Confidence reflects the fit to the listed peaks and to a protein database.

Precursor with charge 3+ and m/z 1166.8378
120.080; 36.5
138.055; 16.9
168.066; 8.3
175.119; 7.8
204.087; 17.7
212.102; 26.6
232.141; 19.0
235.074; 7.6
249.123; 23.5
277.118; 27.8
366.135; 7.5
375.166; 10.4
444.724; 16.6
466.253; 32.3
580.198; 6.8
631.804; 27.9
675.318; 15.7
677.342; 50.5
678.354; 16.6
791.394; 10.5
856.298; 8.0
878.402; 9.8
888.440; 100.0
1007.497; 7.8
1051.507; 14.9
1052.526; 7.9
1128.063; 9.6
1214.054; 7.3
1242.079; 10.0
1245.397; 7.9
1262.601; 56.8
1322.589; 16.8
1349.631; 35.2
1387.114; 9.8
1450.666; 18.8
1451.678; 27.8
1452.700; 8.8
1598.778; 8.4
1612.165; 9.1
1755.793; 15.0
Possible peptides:
#1 FESSM[Oxidation]EEC[Carbamidomethyl]GGDLQGSIGTFTSPNYPNPNPHGR	very likely
Formula: C147H216N42O54S2
Calculated monoisotopic mass: 3497.4888 Da
Precursor mass error: +0.8 ppm
Bond coverage: 15 of 31
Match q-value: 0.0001
Protein match: Cubilin (CUBN, O60494)
Location: 2445-2476
Taxon: Homo sapiens
Stretches of unproven order: F1-E2, S3-E7, G9-D11, L12-I16, G17-F19, P22-N23, P27-N28, P29-H30
Fragment annotation:
120.080; 36.5 "Imm-F"
138.055; 16.9 "?"
168.066; 8.3 "?"
175.119; 7.8 "y1+"
204.087; 17.7 "?"
212.102; 26.6 "internal-PN"
232.141; 19.0 "y2+"
235.074; 7.6 "internal-SM[Oxidation]"
249.123; 23.5 "a2+"
277.118; 27.8 "b2+"
366.135; 7.5 "?"
375.166; 10.4 "internal-PNY"
444.724; 16.6 "y8++"
466.253; 32.3 "y4+"
580.198; 6.8 "b5-H2O+"
631.804; 27.9 "y11++"
675.318; 15.7 "y12++"
677.342; 50.5 "y6+"
678.354; 16.6 "?"
791.394; 10.5 "y7+"
856.298; 8.0 "b7+"
878.402; 9.8 "y16++"
888.440; 100.0 "y8+"
1007.497; 7.8 "?"
1051.507; 14.9 "y9+"
1052.526; 7.9 "?"
1128.063; 9.6 "?"
1214.054; 7.3 "?"
1242.079; 10.0 "y24++"
1245.397; 7.9 "b11+"
1262.601; 56.8 "y11+"
1322.589; 16.8 "?"
1349.631; 35.2 "y12+"
1387.114; 9.8 "?"
1450.666; 18.8 "y13+"
1451.678; 27.8 "y13+ isotope"
1452.700; 8.8 "?"
1598.778; 8.4 "?"
1612.165; 9.1 "?"
1755.793; 15.0 "y16+"

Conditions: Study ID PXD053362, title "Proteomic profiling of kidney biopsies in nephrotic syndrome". The origin of the sample is Homo sapiens. Sample conditions: material: laser-microdissected kidney biopsy tissue (FFPE); clinical group: idiopathic nephrotic syndrome. For digestion, trypsin was used. Instrument and fragmentation method: Orbitrap Exploris 480, HCD.